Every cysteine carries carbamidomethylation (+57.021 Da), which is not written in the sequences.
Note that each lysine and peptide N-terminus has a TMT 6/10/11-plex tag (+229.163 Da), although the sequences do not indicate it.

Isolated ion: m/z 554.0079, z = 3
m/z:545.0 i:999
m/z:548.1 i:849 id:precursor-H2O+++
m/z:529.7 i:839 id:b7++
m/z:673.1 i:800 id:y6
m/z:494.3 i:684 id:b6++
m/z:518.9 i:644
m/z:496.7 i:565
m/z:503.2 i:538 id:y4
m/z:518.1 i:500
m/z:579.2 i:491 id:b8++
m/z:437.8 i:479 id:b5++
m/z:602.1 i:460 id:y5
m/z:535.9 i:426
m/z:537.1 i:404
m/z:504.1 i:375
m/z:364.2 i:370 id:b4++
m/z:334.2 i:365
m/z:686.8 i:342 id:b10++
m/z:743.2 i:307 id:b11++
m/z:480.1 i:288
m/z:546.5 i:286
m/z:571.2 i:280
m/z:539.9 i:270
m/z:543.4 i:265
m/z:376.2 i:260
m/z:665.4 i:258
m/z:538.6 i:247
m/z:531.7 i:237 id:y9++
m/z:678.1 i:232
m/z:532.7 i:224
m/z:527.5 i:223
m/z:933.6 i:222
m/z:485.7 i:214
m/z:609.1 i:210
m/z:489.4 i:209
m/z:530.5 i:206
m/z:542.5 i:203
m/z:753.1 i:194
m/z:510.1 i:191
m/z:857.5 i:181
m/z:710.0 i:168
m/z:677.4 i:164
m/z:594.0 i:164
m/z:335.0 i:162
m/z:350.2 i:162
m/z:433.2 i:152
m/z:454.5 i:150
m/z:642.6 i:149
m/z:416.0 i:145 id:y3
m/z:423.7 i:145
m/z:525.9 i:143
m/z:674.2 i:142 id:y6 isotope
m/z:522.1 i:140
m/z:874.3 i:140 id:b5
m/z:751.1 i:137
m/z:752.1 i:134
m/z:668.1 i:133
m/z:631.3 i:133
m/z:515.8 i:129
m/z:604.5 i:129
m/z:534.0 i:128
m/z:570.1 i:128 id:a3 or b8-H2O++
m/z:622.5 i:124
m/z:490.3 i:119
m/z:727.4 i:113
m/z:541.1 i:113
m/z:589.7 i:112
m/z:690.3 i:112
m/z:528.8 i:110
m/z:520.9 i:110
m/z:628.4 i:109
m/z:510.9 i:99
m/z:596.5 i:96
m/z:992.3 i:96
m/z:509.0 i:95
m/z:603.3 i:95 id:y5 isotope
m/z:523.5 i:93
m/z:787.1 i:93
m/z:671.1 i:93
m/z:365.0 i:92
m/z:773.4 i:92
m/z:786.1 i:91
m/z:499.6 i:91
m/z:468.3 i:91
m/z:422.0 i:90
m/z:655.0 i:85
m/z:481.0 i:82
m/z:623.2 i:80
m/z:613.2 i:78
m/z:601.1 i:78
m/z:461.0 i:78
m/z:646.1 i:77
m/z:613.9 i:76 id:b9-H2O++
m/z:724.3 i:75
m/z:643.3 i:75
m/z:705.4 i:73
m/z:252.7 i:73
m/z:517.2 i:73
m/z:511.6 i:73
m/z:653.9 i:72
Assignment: RVLEFIAVSQLR
Estimated probability: 0.99
Formula: C73[13C]4H131N20[15N]O19
Error: -1.0 ppm
Explained intensity: 32%
Cleavages seen: 9 of 11
Taxon: Mus musculus

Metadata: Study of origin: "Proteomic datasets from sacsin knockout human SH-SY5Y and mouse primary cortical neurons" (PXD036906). Sample from Mus musculus. Protein cleavage by trypsin. The technique used to fragment the peptides was CID. The fragment scans are low resolution (about ±0.5 m/z).